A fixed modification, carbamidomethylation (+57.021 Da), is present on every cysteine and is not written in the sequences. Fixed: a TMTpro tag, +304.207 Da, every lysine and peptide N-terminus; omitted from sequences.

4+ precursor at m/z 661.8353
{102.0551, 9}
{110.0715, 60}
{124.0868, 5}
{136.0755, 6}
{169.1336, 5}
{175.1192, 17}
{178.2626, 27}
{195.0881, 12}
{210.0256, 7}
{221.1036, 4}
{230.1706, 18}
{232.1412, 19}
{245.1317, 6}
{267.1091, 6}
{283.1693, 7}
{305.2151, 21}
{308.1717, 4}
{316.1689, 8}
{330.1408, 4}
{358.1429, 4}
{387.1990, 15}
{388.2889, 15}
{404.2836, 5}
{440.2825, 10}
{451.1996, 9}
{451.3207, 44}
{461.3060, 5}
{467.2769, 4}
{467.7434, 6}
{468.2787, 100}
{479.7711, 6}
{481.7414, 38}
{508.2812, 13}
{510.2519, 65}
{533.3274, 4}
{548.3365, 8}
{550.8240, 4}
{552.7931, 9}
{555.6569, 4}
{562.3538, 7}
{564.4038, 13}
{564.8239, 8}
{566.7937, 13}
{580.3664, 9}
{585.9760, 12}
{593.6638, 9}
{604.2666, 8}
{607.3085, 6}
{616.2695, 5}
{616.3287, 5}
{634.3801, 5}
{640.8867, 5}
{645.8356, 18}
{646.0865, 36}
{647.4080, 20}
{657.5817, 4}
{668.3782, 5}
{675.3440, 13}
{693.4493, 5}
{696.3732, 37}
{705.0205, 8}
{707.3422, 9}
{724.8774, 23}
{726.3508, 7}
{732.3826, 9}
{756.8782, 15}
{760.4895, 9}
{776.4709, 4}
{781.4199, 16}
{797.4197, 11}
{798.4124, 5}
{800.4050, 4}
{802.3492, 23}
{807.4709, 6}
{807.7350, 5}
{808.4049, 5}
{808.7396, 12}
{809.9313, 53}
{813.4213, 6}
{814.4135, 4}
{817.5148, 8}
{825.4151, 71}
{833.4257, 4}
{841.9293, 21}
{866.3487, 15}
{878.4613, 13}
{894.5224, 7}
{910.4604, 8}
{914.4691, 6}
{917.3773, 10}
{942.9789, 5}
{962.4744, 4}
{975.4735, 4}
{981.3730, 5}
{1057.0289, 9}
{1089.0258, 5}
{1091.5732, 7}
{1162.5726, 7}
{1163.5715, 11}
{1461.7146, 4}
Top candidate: YPMEHGIVKDWNDM(+15.99)ER (very high)
Chemical formula: C104[13C]14H180N26[15N]4O34S2
Theoretical neutral mass: 2643.3071 Da
Bonds covered: 11 of 15
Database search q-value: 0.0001
Organism: Mus musculus
Fragment ions: 102.0551 (immonium E), 110.0715 (immonium H), 136.0755 (immonium Y), 175.1192 (y1), 195.0881 (int. HG), 267.1091 (int. EH), 305.2151 (tag ion), 308.1717 (int. HGI), 358.1429 (int. PME), 387.1990 (y3-CH4SO), 440.2825 (a1), 451.1996 (y3), 468.2787 (b1), 481.7414 (b5^2+), 510.2519 (b6^2+), 548.3365 (int. KD), 566.7937 (b7^2+), 593.6638 (b10^3+), 607.3085 (y12^3+), 616.2695 (y5-CH4SO), 616.3287 (b8^2+), 645.8356 (precursor-CH4SO^4+), 646.0865 (precursor-CH4SO^4+ isotope), 647.4080 (int. VKD), 657.5817 (precursor-NH3^4+), 668.3782 (a3), 675.3440 (y8-CH4SO^2+), 696.3732 (b3), 707.3422 (y8^2+), 724.8774 (y9-CH4SO^2+), 726.3508 (y15^3+), 756.8782 (y9^2+), 760.4895 (int. IVKD), 781.4199 (y10-CH4SO^2+), 797.4197 (a4), 802.3492 (y6-CH4SO), 809.9313 (y11-CH4SO^2+), 813.4213 (y10^2+), 825.4151 (b4), 841.9293 (y11^2+), 866.3487 (y6), 878.4613 (y12-CH4SO^2+), 910.4604 (y12^2+), 917.3773 (y7-CH4SO), 962.4744 (b5), 981.3730 (y7), 1057.0289 (y15-CH4SO^2+), 1089.0258 (y15^2+), 1162.5726 (b14-NH3^2+)

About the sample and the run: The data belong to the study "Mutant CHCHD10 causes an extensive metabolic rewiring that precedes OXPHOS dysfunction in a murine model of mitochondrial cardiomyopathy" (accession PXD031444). Origin (species): Mus musculus. Conditions of this sample: material: heart. Digested with trypsin. Acquired on Orbitrap Fusion Lumos with HCD.